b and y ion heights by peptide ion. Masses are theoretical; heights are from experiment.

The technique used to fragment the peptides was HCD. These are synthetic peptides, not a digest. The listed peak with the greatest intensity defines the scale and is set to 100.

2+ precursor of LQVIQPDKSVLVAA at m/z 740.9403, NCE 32
<peaks>
161.092 18 y2
242.150 100 b2
260.160 6 y3
341.218 72 b3
454.302 12 b4
505.287 5 b9++
554.822 6 b10++
582.361 14 b5
611.364 3 b11++
899.520 17 y9
922.536 2 b8
1009.568 9 b9
1027.578 3 y10
1108.636 21 b10
1140.662 4 y11
1221.720 19 b11
1239.731 2 y12
1320.789 3 b12
</peaks>

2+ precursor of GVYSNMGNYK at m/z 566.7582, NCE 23
<peaks>
147.113 13 y1
157.097 23 b2
310.176 8 y2
320.160 14 b3
407.193 7 b4
424.219 4 y3
481.241 25 y4
488.713 85 y8++
521.235 2 b5
538.247 3 y9++
612.281 21 y5
652.276 4 b6
726.324 37 y6
813.356 90 y7
976.419 100 y8
</peaks>

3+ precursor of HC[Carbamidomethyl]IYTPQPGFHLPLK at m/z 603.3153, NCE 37
<peaks>
147.113 23 y1
260.197 10 y2
287.626 4 b4++
298.097 100 b2
304.200 3 y5++
338.150 14 b5++
357.250 52 y3
377.734 1 y6++
386.676 2 b6++
406.245 2 y7++
454.771 17 y8++
470.334 21 y4
574.244 48 b4
601.277 2 b10++
607.393 10 y5
669.806 3 b11++
675.292 72 b5
754.461 5 y6
772.345 2 b6
811.482 12 y7
900.403 9 b7
908.535 68 y8
1133.647 4 y10
1201.546 3 b10
</peaks>

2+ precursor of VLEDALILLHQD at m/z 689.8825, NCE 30
<peaks>
213.160 83 b2
262.103 16 y2
342.202 13 b3
399.162 100 y3
457.229 11 b4
512.246 37 y4
528.266 21 b5
625.330 77 y5
641.350 21 b6
738.414 56 y6
754.435 9 b7
851.499 36 y7
867.519 5 b8
922.536 23 y8
1037.563 38 y9
1166.605 59 y10
1279.689 8 y11
</peaks>

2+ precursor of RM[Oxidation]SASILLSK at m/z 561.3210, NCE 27
<peaks>
234.145 100 y2
347.229 33 y3
662.329 67 b6
775.413 100 b7
888.497 100 b8
975.529 33 b9
</peaks>